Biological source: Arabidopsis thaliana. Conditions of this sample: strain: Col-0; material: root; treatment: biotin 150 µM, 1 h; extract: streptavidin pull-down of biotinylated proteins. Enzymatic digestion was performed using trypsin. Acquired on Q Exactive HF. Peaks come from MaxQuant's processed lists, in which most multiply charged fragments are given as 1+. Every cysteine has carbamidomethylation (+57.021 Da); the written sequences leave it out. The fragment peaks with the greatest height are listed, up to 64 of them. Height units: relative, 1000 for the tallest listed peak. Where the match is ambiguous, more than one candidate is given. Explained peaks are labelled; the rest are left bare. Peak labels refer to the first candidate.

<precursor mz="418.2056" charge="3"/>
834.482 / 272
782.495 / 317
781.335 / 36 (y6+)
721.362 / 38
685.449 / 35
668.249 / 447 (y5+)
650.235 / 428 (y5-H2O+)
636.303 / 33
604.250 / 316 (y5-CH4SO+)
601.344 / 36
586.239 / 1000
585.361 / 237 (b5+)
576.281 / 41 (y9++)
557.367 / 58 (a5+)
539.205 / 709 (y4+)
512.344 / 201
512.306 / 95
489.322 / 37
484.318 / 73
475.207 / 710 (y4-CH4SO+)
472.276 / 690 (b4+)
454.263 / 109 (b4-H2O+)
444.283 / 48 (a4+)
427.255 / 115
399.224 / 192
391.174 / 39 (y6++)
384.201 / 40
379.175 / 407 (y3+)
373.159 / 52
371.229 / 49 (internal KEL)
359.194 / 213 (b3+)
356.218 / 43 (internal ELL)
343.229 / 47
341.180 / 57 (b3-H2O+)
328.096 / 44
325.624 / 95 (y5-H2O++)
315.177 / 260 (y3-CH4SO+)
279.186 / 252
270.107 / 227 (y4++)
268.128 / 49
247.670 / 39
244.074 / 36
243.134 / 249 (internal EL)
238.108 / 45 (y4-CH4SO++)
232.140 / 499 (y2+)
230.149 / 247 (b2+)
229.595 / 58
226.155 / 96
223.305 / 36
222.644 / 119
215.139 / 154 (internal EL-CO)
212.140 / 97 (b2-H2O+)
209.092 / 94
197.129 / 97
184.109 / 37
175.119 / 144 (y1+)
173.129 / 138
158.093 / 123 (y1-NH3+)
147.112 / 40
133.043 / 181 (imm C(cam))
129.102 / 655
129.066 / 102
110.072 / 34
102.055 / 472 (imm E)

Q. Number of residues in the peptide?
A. Peptide length = 10 residues.

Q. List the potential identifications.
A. TKELLECM[+15.9949]GR [very high, 99%]

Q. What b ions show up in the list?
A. b2, b3, b4 and b5.